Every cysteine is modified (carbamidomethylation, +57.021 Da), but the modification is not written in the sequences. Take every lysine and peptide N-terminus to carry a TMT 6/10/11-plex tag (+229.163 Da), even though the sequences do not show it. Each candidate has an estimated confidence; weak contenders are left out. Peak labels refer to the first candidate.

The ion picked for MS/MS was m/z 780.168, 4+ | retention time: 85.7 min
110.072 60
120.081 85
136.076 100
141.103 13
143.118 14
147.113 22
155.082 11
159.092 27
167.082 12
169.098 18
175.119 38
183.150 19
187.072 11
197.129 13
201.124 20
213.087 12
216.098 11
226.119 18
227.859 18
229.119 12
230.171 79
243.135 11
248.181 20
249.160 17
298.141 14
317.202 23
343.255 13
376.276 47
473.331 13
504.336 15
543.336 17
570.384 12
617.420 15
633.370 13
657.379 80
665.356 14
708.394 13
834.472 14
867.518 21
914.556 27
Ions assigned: 376.276 y1, 504.336 y2, 617.420 y3, 914.556 y6, 543.336 b3, 657.379 b4, 867.518 b6, 216.098 int. GAS, 298.141 int. EPA, 136.076 imm. Y, 230.171 whole tag
Ranking:
#1 VVDNPIYLCDLGASLSAGEPAELQK 0.90
Modifications: only the fixed ones
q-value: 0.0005
Taxon: Drosophila melanogaster
Order not shown by the fragments: V1-D3, P5-I6, Y7-E19, P20-E22

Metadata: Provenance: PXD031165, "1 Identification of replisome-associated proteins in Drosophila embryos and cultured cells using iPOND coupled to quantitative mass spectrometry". Organism(s): Drosophila melanogaster. The sample: extract: iPOND streptavidin pull-down of EdU-labelled nascent chromatin; multiplexed conditions: EdU pulse and thymidine chase replicates. The sample was digested using trypsin. Note that fragmentation was by HCD.